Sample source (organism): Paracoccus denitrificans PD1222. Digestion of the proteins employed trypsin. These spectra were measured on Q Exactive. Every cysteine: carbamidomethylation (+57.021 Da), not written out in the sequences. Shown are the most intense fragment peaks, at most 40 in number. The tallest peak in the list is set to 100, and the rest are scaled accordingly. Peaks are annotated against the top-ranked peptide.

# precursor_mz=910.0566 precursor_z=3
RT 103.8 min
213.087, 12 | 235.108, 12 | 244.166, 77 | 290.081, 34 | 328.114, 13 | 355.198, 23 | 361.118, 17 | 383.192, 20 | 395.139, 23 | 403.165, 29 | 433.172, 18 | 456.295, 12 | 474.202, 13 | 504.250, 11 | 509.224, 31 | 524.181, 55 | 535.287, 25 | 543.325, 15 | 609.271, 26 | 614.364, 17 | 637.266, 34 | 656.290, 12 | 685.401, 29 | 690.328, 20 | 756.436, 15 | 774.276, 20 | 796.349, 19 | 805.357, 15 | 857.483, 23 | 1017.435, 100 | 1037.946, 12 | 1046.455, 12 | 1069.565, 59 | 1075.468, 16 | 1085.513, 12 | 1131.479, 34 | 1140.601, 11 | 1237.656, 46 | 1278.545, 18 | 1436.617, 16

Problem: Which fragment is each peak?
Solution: int. PD 213.087, b2 235.108, y2 244.166, int. CE 290.081, int. PDD 328.114, y3-H2O 355.198, int. ACE 361.118, int. PLGD 383.192, b3 395.139, int. CEI 403.165, int. ACEI 474.202, y4 504.250, y8(2+) 509.224, b4 524.181, a5 609.271, b5 637.266, y5 690.328, int. PDDWME 774.276, y6 805.357, y8 1017.435, y19-NH3(2+) 1037.946, y19(2+) 1046.455, y9 1131.479, y10 1278.545, y12 1436.617

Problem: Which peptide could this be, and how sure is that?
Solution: YACEIPLGDGSEGTFNPDDWMEPK - 99%
Likely also present: FLPGETVLGSGTADFPAPDTAAASPLAR [z=3] - y4 456.295, y5 543.325, y6 614.364, y7 685.401, y8 756.436, b8 857.483, y11 1069.565, y12 1140.601, y13 1237.656